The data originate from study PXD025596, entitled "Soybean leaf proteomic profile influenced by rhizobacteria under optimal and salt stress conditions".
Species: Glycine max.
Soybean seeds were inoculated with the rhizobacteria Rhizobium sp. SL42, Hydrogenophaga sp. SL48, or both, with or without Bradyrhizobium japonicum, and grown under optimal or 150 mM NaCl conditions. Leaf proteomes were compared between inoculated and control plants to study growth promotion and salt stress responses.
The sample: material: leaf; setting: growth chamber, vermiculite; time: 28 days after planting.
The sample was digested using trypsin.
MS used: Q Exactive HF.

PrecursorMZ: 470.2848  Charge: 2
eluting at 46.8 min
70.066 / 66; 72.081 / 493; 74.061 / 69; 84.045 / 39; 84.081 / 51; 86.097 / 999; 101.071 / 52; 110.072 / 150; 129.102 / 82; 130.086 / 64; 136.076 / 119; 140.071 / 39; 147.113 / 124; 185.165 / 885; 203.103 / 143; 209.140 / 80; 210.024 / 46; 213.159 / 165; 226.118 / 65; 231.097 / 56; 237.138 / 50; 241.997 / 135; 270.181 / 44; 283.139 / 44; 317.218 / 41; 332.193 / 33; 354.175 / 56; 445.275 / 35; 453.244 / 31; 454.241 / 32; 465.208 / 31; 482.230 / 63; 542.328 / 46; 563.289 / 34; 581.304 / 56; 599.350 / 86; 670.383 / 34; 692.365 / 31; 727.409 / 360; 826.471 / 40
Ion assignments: 147.113 [y1 +K]; 317.218 [y3 +AV]; 445.275 [y4 +Q]; 542.328 [y5 +P]; 599.350 [y6 +G]; 670.383 [y7 +A]; 727.409 [y8 +G]; 826.471 [y9 +V]; 213.159 [b2 +LV]; 270.181 [b3 +G]; 129.102 [y1-H2O]; 130.086 [y1-NH3]; 185.165 [a2]; 226.118 [internal-PQ]; 283.139 [internal-GPQ]; 354.175 [internal-AGPQ]; 70.066 [immonium P]; 72.081 [immonium V]; 84.045 [immonium Q-NH3]; 84.081 [immonium K-NH3]; 86.097 [immonium L/I]; 101.071 [immonium Q]
Putative peptide: LVGAGPQAVK - 0.99
Modifications: none | Calculated mass: 938.5549 Da | Precursor mass error: +0.1 ppm | Bond coverage: 8 of 9 | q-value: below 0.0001 | From protein: peptidylprolyl isomerase (LOC100778390, C6TFQ0)